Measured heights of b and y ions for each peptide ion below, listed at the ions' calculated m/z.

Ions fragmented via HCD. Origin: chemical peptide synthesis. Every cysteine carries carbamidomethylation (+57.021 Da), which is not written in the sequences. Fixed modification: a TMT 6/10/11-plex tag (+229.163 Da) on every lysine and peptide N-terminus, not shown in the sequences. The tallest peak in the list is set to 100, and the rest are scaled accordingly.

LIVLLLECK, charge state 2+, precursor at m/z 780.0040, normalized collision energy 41
343.254 , 100.0 [b1]
376.276 , 23.0 [y1]
456.338 , 83.0 [b2]
536.306 , 39.0 [y2]
555.407 , 75.0 [b3]
665.349 , 27.0 [y3]
668.491 , 56.0 [b4]
778.433 , 27.0 [y4]
781.575 , 29.0 [b5]
891.517 , 20.0 [y5]
894.659 , 9.0 [b6]
1004.601 , 17.0 [y6]
1023.702 , 5.0 [b7]
1103.670 , 11.0 [y7]
1216.754 , 7.0 [y8]

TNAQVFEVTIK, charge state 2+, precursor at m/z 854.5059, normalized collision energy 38
331.218 , 40.0 [b1]
376.276 , 100.0 [y1]
445.261 , 39.0 [b2]
489.360 , 26.0 [y2]
516.298 , 31.0 [b3]
590.407 , 35.0 [y3]
644.357 , 63.0 [b4]
689.476 , 16.0 [y4]
743.425 , 32.0 [b5]
818.518 , 10.0 [y5]
890.493 , 14.0 [b6]
965.587 , 16.0 [y6]
1019.536 , 27.0 [b7]
1064.655 , 7.0 [y7]
1118.604 , 11.0 [b8]
1192.714 , 3.0 [y8]
1219.652 , 6.0 [b9]
1263.751 , 2.0 [y9]
1332.736 , 1.0 [b10]
1377.794 , 1.0 [y10]

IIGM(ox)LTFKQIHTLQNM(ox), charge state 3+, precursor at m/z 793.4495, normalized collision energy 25
166.053 , 16.7 [y1]
280.096 , 50.0 [y2]
343.254 , 8.3 [b1]
408.155 , 50.0 [y3]
521.239 , 25.0 [y4]
622.286 , 25.0 [y5]
689.930 , 25.0 [b8++]
753.960 , 33.3 [b9++]
759.345 , 41.7 [y6]
810.502 , 91.7 [b10++]
879.031 , 100.0 [b11++]
929.555 , 75.0 [b12++]
962.005 , 8.3 [y14++]
986.097 , 83.4 [b13++]
1050.126 , 66.7 [b14++]

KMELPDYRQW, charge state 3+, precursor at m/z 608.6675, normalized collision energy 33
205.097 , 3.0 [y1]
294.218 , 6.0 [b1++]
333.156 , 2.0 [y2]
359.738 , 5.0 [b2++]
424.259 , 41.0 [b3++]
432.704 , 3.0 [y6++]
480.801 , 24.0 [b4++]
529.328 , 2.0 [b5++]
586.841 , 100.0 [b6++]
652.320 , 45.0 [y4]
668.373 , 3.0 [b7++]
746.423 , 1.0 [b8++]
847.511 , 1.0 [b3]
864.400 , 6.0 [y6]
960.595 , 1.0 [b4]
977.484 , 2.0 [y7]

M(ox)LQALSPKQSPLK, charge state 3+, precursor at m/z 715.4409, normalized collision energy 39
293.710 , 2.0 [y3++]
376.276 , 72.0 [y1]
377.206 , 25.0 [b1]
489.360 , 11.0 [y2]
490.290 , 7.0 [b2]
579.884 , 3.0 [y6++]
586.413 , 83.0 [y3]
618.348 , 9.0 [b3]
628.411 , 100.0 [y7++]
671.927 , 39.0 [y8++]
673.445 , 50.0 [y4]
689.385 , 10.0 [b4]
728.469 , 18.0 [y9++]
736.439 , 3.0 [b9++]
763.987 , 21.0 [y10++]
779.955 , 2.0 [b10++]
801.503 , 16.0 [y5]
828.016 , 12.0 [y11++]
884.558 , 15.0 [y12++]
889.501 , 5.0 [b6]
1158.761 , 2.0 [y6]
1255.814 , 10.0 [y7]
1342.846 , 7.0 [y8]

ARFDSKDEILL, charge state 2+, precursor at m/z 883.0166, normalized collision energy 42
245.186 , 2.0 [y2]
301.207 , 11.0 [b1]
457.308 , 15.0 [b2]
582.351 , 8.0 [b6++]
604.377 , 9.0 [b3]
639.864 , 100.0 [b7++]
704.385 , 62.0 [b8++]
719.404 , 59.0 [b4]
760.927 , 13.0 [b9++]
806.436 , 5.0 [b5]
817.469 , 4.0 [b10++]
1046.630 , 8.0 [y7]
1278.721 , 3.0 [b7]

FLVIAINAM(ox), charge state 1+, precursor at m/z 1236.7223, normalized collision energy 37
166.053 , 1.0 [y1]
237.090 , 2.0 [y2]
377.239 , 38.0 [b1]
490.323 , 76.0 [b2]
589.391 , 100.0 [b3]
702.475 , 63.0 [b4]
773.512 , 57.0 [b5]
886.596 , 10.0 [b6]
1000.639 , 6.0 [b7]
1071.676 , 2.0 [b8]

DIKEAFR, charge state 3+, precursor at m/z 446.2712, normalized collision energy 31
175.119 , 70.0 [y1]
322.187 , 4.0 [y2]
345.197 , 30.0 [b1]
393.224 , 32.0 [y3]
408.273 , 25.0 [b3++]
440.266 , 23.0 [y5++]
458.281 , 6.0 [b2]
472.794 , 97.0 [b4++]
496.808 , 56.0 [y6++]
508.313 , 100.0 [b5++]
522.267 , 6.0 [y4]
581.847 , 77.0 [b6++]

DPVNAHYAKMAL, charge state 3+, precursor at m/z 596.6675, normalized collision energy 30
132.102 , 6.5 [y1]
345.197 , 61.3 [b1]
432.232 , 100.0 [b6++]
442.250 , 5.4 [b2]
463.273 , 2.2 [y6++]
513.764 , 39.8 [b7++]
531.802 , 31.2 [y7++]
541.318 , 14.0 [b3]
549.282 , 22.6 [b8++]
567.321 , 7.5 [y8++]
624.342 , 4.3 [y9++]
655.361 , 32.3 [b4]
691.437 , 24.7 [y4]
722.403 , 25.8 [y11++]
726.398 , 78.5 [b5]
762.474 , 63.4 [y5]
925.538 , 53.8 [y6]
1062.597 , 5.4 [y7]

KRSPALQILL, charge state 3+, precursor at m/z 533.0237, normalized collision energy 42
132.102 , 6.0 [y1]
245.186 , 7.0 [y2]
372.268 , 3.0 [b2++]
415.784 , 2.0 [b3++]
464.311 , 1.0 [b4++]
486.329 , 4.0 [y4]
499.829 , 22.0 [b5++]
556.371 , 49.0 [b6++]
620.401 , 100.0 [b7++]
676.943 , 5.0 [b8++]
1111.735 , 3.0 [b6]
1239.794 , 2.0 [b7]

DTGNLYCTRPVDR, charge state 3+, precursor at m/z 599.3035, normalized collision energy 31
175.119 , 55.0 [y1]
243.637 , 2.0 [y4++]
290.146 , 2.0 [y2]
345.197 , 7.0 [b1]
372.212 , 3.0 [y6++]
446.245 , 2.0 [b2]
452.227 , 2.0 [y7++]
486.267 , 16.0 [y4]
503.266 , 5.0 [b3]
533.759 , 1.0 [y8++]
590.301 , 2.0 [y9++]
617.309 , 27.0 [b4]
647.322 , 1.0 [y10++]
655.822 , 12.0 [b9++]
675.833 , 4.0 [y11++]
704.348 , 1.0 [b10++]
726.357 , 29.0 [y12++]
730.393 , 25.0 [b5]
753.882 , 4.0 [b11++]
811.396 , 100.0 [b12++]
893.457 , 9.0 [b6]
1053.487 , 2.0 [b7]

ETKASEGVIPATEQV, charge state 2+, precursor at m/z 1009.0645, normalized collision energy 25
246.145 , 7.0 [y2]
359.213 , 2.0 [b1]
375.187 , 2.0 [y3]
476.235 , 4.0 [y4]
630.864 , 12.0 [b8++]
644.325 , 100.0 [y6]
687.406 , 58.0 [b9++]
735.932 , 3.0 [b10++]
757.409 , 12.0 [y7]
771.451 , 18.0 [b11++]
817.518 , 2.0 [b3]
821.974 , 14.0 [b12++]
886.496 , 35.0 [b13++]
888.555 , 3.0 [b4]
913.499 , 2.0 [y9]
950.525 , 43.0 [b14++]
975.588 , 1.0 [b5]
1104.630 , 6.0 [b6]
1161.652 , 2.0 [b7]
1260.720 , 14.0 [b8]
1373.804 , 69.0 [b9]
1541.894 , 4.0 [b11]
1642.942 , 2.0 [b12]

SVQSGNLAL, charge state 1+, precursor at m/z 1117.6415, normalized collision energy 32
317.202 , 38.0 [b1]
416.271 , 54.0 [b2]
544.329 , 72.0 [b3]
631.361 , 35.0 [b4]
688.383 , 25.0 [b5]
702.378 , 2.0 [y7]
801.446 , 2.0 [y8]
802.426 , 100.0 [b6]
915.510 , 66.0 [b7]
986.547 , 46.0 [b8]